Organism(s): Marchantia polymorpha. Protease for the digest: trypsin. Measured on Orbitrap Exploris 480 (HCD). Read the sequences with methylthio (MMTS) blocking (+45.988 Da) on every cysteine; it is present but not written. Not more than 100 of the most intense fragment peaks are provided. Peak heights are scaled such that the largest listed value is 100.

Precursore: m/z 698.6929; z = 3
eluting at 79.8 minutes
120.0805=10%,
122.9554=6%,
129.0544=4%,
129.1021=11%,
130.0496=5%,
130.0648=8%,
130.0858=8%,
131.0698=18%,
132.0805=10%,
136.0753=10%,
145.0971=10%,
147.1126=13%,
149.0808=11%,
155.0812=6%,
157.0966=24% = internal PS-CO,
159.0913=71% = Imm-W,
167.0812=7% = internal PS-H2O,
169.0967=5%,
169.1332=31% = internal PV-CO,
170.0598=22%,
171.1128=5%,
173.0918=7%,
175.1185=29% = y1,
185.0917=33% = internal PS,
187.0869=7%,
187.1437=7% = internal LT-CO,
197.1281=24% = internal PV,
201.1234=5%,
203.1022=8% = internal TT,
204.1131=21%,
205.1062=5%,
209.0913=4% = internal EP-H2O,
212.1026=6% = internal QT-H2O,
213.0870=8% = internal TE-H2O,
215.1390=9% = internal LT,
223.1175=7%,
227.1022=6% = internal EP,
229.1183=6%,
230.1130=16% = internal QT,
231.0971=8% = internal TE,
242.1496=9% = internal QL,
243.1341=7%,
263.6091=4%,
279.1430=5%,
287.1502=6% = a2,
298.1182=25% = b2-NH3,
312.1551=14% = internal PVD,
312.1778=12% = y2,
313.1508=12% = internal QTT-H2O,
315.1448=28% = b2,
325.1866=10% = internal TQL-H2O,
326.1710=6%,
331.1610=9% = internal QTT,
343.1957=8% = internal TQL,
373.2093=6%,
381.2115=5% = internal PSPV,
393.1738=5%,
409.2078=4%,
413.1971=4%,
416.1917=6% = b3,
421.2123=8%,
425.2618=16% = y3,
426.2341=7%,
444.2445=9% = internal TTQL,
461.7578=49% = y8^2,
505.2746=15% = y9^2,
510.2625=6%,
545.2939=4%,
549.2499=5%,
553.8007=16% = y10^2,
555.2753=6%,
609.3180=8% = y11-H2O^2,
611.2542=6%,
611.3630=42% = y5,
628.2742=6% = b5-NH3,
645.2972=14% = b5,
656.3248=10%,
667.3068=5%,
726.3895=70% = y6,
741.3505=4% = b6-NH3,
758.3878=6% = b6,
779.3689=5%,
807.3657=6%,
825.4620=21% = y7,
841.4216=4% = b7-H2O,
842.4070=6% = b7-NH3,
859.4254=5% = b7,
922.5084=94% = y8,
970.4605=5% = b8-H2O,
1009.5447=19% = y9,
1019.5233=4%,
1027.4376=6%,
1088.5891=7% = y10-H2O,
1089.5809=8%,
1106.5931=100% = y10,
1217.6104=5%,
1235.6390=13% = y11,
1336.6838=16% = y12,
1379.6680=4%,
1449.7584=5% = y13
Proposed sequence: WQTTQLTEPSPVDSVIHR [confident]
Modified residues: none | Formula: C92H144N26O30 | Precursor mass error: +1.3 ppm | Share of listed intensity explained: 73% | Bond coverage: 14 of 17 | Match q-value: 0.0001 | Protein: CG-1 domain-containing protein (AXG93_3016s1380, A0A176WCI9)